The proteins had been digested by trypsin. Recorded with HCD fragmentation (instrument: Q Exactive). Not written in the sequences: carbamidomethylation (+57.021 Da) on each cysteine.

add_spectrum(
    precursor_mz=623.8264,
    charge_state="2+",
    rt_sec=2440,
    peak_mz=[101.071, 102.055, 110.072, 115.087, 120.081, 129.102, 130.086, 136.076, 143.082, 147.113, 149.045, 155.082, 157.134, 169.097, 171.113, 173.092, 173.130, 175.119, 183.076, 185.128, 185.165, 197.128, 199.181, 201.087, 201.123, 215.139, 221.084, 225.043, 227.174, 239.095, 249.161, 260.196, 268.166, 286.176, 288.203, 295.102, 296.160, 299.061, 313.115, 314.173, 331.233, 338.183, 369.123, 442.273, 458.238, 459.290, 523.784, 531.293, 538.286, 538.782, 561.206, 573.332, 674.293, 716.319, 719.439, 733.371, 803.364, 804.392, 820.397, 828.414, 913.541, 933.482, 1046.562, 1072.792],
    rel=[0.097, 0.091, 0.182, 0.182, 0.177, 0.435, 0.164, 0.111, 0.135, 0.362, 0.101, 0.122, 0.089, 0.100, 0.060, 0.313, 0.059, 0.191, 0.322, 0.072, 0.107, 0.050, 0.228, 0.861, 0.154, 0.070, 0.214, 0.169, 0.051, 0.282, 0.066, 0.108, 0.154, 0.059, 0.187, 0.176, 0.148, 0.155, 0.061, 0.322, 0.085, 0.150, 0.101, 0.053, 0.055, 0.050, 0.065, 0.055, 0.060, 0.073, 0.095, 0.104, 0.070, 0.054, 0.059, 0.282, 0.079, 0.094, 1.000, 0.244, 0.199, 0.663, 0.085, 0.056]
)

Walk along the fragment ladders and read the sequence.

Precursor m/z 623.8264, charge 2+, neutral mass 1245.638 Da.

y ladder, starting at 19.018 for water plus a proton, read from the C-terminus:
y1 147.113: +128.095 = K
y2 260.196: +113.083 = L/I
y3 331.233: +71.037 = A
y4 459.290: +128.057 = Q
y5 573.332: +114.042 = N
y6 733.371: +160.039 = C(+57.02)
y7 820.397: +87.026 = S
y8 933.482: +113.085 = L/I
y9 1046.562: +113.080 = L/I
What is left from the last y ion to MH+: 200.08 = maybe A + E; order not shown

Here is the b series, read from the N-terminus and starting from a proton (1.007):
b2 201.087: +200.080 = maybe A + E; order not shown
b3 314.173: +113.086 = L/I

From these steps alone: <200.080>LLSCNQALK. L = Leu or Ile.

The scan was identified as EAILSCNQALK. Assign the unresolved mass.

- EA: calculated 200.080, observed 200.080
Total: 1245.639 Da calculated, 1245.638 Da from the precursor.

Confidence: 0.99
Matched peaks: 820.40 y7 | 201.09 b2 | 933.48 y8 | 129.10 y1-H2O | 147.11 y1 | 183.08 b2-H2O | 314.17 b3 | 173.09 a2 | 733.37 y6 | 199.18 IL-CO internal | 130.09 y1-NH3 | 201.12 LS internal | 296.16 b3-H2O | 260.20 y2 | 573.33 y5 | 101.07 imm Q | 102.06 a1 | 157.13 AI-CO internal | 1046.56 y9 | 331.23 y3 | 803.36 y7-NH3 | 185.13 AI internal | 523.78 y9^2 | 286.18 a3 | 173.13 LS-CO internal | 458.24 y8-H2O^2 | 442.27 y4-NH3 | 227.17 IL internal | 459.29 y4